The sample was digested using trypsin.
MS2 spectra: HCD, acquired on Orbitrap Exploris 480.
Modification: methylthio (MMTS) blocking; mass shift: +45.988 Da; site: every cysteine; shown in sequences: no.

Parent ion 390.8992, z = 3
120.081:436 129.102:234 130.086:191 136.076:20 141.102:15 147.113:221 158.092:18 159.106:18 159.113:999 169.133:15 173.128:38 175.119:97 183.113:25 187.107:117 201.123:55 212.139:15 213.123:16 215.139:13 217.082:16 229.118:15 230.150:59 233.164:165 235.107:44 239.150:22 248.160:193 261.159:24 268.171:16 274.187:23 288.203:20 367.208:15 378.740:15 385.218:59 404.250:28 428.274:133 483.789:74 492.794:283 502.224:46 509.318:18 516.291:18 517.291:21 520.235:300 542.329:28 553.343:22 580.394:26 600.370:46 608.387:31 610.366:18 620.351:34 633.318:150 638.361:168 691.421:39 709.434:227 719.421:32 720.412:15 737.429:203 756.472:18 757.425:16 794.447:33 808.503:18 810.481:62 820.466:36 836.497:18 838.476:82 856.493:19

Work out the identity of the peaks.
129.102 = y1-H2O, 130.086 = y1-NH3, 147.113 = y1, 159.113 = a2, 173.128 = internal-VT-CO, 183.113 = internal-VT-H2O, 187.107 = b2, 201.123 = internal-VT, 229.118 = internal-VE, 230.150 = y2-H2O, 248.160 = y2, 367.208 = internal-EVR-H2O, 378.740 = y7²⁺, 385.218 = internal-EVR, 404.250 = y4, 428.274 = y8²⁺, 483.789 = y9-H2O²⁺, 492.794 = y9²⁺, 542.329 = y10²⁺, 600.370 = y6, 756.472 = y7

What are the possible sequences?
SVEVRPVGVTK [confident, 99%]

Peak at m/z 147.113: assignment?
m/z 147.113: y1, the last residue (K), charge 1+.

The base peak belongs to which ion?
The signal at m/z 159.113 is annotated a2: the first 2 residues (SV), charge 1+, minus CO.

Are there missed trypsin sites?
Count: 0.